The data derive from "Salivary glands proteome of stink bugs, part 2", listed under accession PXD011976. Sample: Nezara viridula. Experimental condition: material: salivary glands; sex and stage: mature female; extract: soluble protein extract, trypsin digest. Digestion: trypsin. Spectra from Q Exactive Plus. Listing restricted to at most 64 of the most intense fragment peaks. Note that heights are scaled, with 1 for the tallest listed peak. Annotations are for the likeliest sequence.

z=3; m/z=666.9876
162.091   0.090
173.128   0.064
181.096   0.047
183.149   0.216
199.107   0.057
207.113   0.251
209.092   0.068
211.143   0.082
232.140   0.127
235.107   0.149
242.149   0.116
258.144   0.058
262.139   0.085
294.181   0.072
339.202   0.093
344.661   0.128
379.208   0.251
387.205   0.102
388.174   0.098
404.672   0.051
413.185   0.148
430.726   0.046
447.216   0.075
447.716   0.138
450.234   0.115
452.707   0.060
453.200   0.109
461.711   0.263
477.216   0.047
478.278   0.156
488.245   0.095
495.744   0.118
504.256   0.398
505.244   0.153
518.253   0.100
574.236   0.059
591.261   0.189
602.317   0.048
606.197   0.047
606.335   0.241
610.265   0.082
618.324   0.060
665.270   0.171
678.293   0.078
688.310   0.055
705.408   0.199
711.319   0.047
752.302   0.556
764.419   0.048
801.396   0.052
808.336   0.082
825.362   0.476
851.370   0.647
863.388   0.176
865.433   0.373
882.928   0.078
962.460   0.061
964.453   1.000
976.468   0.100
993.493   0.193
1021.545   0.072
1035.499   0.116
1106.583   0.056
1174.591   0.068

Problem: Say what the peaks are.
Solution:
262.139: y2 +DK
505.244: y4 +GW
665.270: y5 +C[+57.0215]
752.302: y6 +S
851.370: y7 +V
964.453: y8 +I
1174.591: y10 +PI
882.928: y15++
235.107: b2 +FS
711.319: b6
825.362: b7 +N
413.185: b7++
461.711: b8++ +P
1035.499: b9 +I
518.253: b9++
808.336: b7-NH3
404.672: b7-NH3++
452.707: b8-H2O++
453.200: b8-NH3++
207.113: a2
183.149: int PI-CO
211.143: int PI
477.216: int PNHQ
591.261: int PNHQN
688.310: int PNHQNP

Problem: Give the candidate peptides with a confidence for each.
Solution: FSPNHQNPIIVSC[+57.0215]GWDK
Certainty: very strong

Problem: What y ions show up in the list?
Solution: y2, y4, y5, y6, y7, y8, y10 and y15.